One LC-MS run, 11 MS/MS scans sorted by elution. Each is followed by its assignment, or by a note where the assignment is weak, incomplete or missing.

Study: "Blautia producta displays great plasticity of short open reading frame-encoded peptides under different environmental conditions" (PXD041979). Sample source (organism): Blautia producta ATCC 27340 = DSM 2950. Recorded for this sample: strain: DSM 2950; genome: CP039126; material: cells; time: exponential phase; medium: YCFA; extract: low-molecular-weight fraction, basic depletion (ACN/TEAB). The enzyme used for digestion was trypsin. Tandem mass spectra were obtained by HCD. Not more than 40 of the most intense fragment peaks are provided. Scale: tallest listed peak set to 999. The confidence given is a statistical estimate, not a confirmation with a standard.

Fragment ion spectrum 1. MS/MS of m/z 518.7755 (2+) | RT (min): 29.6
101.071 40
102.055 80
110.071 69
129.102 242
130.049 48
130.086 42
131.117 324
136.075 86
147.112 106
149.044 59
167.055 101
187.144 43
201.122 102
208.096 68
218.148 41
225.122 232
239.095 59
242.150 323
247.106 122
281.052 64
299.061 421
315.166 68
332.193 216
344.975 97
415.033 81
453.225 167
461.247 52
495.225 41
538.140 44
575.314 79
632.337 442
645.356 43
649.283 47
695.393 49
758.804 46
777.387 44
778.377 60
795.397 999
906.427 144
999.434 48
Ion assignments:
y8: 795.397
y7: 632.337
b2: 242.150
y1-H2O: 129.102
b2-NH3: 225.122
y3: 332.193
y9-H2O²⁺: 453.225
y9-NH3: 906.427
y1: 147.112
y2-NH3: 201.122
Y immonium: 136.075
y6: 575.314
y3-NH3: 315.166
y8-NH3: 778.377
y8-H2O: 777.387
y1-NH3: 130.086
y2: 218.148
Q immonium: 101.071
Interpretation: IQYGGSVNAK - 0.99
Elemental formula: C45H73N13O15
Species: Blautia producta
Measured neutral mass: 1035.536 Da
Order not shown by the fragments: I1-Q2, G5-V7

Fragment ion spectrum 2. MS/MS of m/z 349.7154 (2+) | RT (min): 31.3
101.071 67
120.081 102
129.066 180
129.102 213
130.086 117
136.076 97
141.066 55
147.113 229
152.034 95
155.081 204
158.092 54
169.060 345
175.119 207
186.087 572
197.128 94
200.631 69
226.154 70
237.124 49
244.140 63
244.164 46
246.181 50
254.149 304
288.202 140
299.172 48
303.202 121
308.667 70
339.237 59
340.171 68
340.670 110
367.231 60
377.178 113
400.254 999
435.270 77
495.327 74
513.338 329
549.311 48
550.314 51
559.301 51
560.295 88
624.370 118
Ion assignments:
y4: 400.254
b2: 186.087
b2-NH3: 169.060
y5: 513.338
internal PGV: 254.149
y1: 147.113
y1-H2O: 129.102
internal PG: 155.081
y3: 303.202
y6-NH3: 624.370
y1-NH3: 130.086
y4²⁺: 200.631
Q immonium: 101.071
internal IPGV: 367.231
a2: 158.092
y2: 246.181
b3: 299.172
Interpretation: GQIPGVK - 0.90
Elemental formula: C31H55N9O9
Species: Blautia producta
Measured neutral mass: 697.416 Da
Order not shown by the fragments: G1-Q2

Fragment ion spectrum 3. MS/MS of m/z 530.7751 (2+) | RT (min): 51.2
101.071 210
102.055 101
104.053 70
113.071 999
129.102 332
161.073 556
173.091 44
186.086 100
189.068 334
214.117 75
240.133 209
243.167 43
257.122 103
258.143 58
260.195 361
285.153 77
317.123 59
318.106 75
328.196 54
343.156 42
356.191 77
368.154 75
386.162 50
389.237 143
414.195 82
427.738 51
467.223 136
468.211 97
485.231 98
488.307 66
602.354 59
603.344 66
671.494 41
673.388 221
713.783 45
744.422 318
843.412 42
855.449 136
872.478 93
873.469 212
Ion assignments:
a2: 161.073
y2: 260.195
b2: 189.068
y7: 744.422
y6: 673.388
Q immonium: 101.071
internal EK-H2O: 240.133
y3: 389.237
y8-NH3: 855.449
internal AAN: 257.122
E immonium: 102.055
internal AN: 186.086
y8: 872.478
internal ANVE: 414.195
internal AANV: 356.191
internal ANV: 285.153
internal NV: 214.117
M immonium: 104.053
y4: 488.307
y5: 602.354
b3: 317.123
internal EK: 258.143
y6-H2O²⁺: 328.196
y8-H2O²⁺: 427.738
y2-NH3: 243.167
Interpretation: GMQAANVEKL - 0.99
Elemental formula: C44H77N13O15S
Species: Blautia producta
Measured neutral mass: 1059.536 Da
Order not shown by the fragments: G1-M2, K9-L10

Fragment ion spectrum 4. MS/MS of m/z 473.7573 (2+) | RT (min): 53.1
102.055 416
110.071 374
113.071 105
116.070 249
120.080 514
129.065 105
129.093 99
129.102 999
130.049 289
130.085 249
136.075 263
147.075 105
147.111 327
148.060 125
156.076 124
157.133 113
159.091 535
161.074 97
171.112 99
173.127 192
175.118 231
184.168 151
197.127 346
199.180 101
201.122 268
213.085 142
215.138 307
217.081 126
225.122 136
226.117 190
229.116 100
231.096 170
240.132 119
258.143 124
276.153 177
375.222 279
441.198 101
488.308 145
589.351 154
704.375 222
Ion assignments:
y1-H2O: 129.102
a1: 102.055
y1: 147.111
a2: 215.138
y3: 375.222
y1-NH3: 130.085
y6: 704.375
y2: 276.153
y5: 589.351
y4: 488.308
b2-H2O: 225.122
y2-H2O: 258.143
b4-H2O: 441.198
Interpretation: ELDTIVEK - 0.99
Elemental formula: C41H71N9O16
Species: Blautia producta
Measured neutral mass: 945.500 Da
Order not shown by the fragments: E1-L2

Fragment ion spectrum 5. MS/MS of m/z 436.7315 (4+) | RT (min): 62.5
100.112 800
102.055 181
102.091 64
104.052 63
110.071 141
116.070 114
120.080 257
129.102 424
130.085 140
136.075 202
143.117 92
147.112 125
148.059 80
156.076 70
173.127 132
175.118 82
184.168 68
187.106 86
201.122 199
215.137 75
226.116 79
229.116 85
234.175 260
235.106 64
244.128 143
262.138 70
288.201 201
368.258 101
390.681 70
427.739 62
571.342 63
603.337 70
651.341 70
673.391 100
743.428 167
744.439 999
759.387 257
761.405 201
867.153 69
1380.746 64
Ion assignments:
F immonium: 120.080
y2: 288.201
E immonium: 102.055
b2: 244.128
H immonium: 110.071
y1: 175.118
b2-H2O: 226.116
b7²⁺: 390.681
y5: 651.341
Interpretation: KDHVGNEVITTFDIR - 0.90
Elemental formula: C76H122N22O25
Species: Blautia producta
Measured neutral mass: 1742.897 Da
Order not shown by the fragments: K1-D2, H3-E7, V8-T10, T11-D13

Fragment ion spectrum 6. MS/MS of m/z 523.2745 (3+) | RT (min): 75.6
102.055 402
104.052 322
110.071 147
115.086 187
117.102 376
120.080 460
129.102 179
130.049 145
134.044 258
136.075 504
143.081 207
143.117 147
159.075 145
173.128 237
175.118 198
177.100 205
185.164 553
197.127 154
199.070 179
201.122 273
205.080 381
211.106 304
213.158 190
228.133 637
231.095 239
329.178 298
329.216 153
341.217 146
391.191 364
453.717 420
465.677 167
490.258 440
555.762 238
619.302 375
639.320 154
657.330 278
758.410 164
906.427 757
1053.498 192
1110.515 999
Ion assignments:
y10-H2O: 1110.515
y8-H2O: 906.427
b2: 228.133
internal LV-CO: 185.164
F immonium: 120.080
y4: 490.258
y8-H2O²⁺: 453.717
E immonium: 102.055
y5: 619.302
y3: 391.191
b2-NH3: 211.106
y10-H2O²⁺: 555.762
y1: 175.118
y9-H2O: 1053.498
internal LV: 213.158
b3: 341.217
internal GT: 159.075
Interpretation: VQLVGFGTFEVSER - 0.90
Elemental formula: C71H110N18O22
Species: Blautia producta
Measured neutral mass: 1566.802 Da
Order not shown by the fragments: V1-Q2, V4-F9, S12-E13

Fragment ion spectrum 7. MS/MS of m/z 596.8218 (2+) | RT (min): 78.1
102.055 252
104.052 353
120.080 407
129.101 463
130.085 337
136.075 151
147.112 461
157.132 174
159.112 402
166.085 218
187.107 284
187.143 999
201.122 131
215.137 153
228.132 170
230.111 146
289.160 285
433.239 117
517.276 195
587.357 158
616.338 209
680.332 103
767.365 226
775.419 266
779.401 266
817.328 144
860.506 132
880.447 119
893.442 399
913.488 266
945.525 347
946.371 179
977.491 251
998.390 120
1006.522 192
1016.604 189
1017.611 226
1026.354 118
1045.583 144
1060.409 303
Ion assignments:
a2: 159.112
y7: 893.442
y2: 289.160
b2: 187.107
y6: 779.401
y5: 616.338
y8: 1006.522
Y immonium: 136.075
Interpretation: SVINYVLDNR - 0.99
Elemental formula: C52H85N15O17
Species: Blautia producta
Measured neutral mass: 1191.629 Da
Order not shown by the fragments: S1-V2, V6-D8, N9-R10

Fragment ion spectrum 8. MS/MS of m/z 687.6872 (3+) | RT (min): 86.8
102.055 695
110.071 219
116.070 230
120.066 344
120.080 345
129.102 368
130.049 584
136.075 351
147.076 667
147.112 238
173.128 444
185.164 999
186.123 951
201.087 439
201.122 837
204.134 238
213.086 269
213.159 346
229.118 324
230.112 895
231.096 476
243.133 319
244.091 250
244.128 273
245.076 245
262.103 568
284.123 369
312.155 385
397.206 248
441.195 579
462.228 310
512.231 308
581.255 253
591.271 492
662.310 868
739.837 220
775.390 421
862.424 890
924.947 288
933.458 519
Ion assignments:
a2: 185.164
y2-H2O: 186.123
y11-H2O²⁺: 662.310
E immonium: 102.055
y1-H2O: 129.102
Y immonium: 136.075
b2: 213.159
y16²⁺: 924.947
y2: 204.134
y1: 147.112
y12²⁺: 739.837
H immonium: 110.071
Interpretation: VILSGIHDYYEPEELVGK - 0.60
Measured neutral mass: 2060.040 Da

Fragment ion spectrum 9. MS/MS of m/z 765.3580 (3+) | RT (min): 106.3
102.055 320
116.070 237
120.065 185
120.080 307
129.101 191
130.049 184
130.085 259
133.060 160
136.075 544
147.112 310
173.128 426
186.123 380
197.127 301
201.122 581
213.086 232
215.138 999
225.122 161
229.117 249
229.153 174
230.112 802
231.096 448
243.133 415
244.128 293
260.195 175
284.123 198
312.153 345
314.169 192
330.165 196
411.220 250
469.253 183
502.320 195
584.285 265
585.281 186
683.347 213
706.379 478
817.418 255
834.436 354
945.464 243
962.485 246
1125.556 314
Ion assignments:
a2: 215.138
internal IS: 201.122
Y immonium: 136.075
y6: 706.379
internal IS-CO: 173.128
b2: 243.133
y7: 834.436
b3-H2O: 312.153
a1: 102.055
y9: 1125.556
y1: 147.112
F immonium: 120.080
y1-NH3: 130.085
y8: 962.485
y8-NH3: 945.464
b3: 330.165
y4: 502.320
y1-H2O: 129.101
y2: 260.195
b2-H2O: 225.122
Interpretation: EISLEDSFTM[Oxidation]YQQGM[Oxidation]ELLK - 0.99
Elemental formula: C99H156N22O36S2
Species: Blautia producta
Measured neutral mass: 2293.052 Da
Order not shown by the fragments: E1-I2, L4-M10, G14-M15, E16-L17

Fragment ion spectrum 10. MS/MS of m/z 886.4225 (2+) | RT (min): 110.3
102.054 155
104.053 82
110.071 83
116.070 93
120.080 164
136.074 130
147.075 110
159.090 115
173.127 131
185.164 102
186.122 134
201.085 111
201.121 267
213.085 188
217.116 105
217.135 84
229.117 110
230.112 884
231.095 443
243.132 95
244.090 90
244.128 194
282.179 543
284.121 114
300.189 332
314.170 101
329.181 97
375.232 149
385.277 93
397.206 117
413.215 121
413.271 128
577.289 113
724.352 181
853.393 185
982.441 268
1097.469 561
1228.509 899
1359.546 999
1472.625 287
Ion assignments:
y11: 1359.546
y10: 1228.509
y9: 1097.469
b3-H2O: 282.179
b3: 300.189
y12: 1472.625
y8: 982.441
b2: 201.121
y7: 853.393
y6: 724.352
F immonium: 120.080
E immonium: 102.054
y3: 375.232
a2: 173.127
b4: 413.271
y5: 577.289
a4: 385.277
M immonium: 104.053
Interpretation: LSVLMMDEEFSDSLR - 0.90
Elemental formula: C75H122N18O27S2
Species: Blautia producta
Measured neutral mass: 1770.830 Da
Order not shown by the fragments: L1-S2, S11-D12, S13-R15

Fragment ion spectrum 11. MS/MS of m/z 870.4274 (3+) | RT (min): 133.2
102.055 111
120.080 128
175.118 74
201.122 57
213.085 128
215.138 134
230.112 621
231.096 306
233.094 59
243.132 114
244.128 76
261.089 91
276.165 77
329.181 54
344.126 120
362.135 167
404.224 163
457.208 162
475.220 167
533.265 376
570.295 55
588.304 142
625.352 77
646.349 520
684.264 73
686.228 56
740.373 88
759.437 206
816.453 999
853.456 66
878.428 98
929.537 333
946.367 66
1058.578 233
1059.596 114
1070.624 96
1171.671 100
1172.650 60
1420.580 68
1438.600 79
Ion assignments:
y7: 816.453
internal QT: 230.112
y5: 646.349
y4: 533.265
y8: 929.537
internal ET: 231.096
y9: 1058.578
y6: 759.437
b4: 475.220
b3: 362.135
y3: 404.224
b4-H2O: 457.208
b5: 588.304
internal TI: 215.138
internal ET-H2O: 213.085
F immonium: 120.080
b3-H2O: 344.126
internal EL: 243.132
E immonium: 102.055
y10: 1171.671
b2: 261.089
b13: 1438.600
y2: 276.165
y1: 175.118
b13-H2O: 1420.580
a2: 233.094
b5-H2O: 570.295
Interpretation: METIIFDGEDGTELELGILEQTR - 0.99
Elemental formula: C112H181N27O42S
Species: Blautia producta
Measured neutral mass: 2608.260 Da
Order not shown by the fragments: M1-E2, F6-E13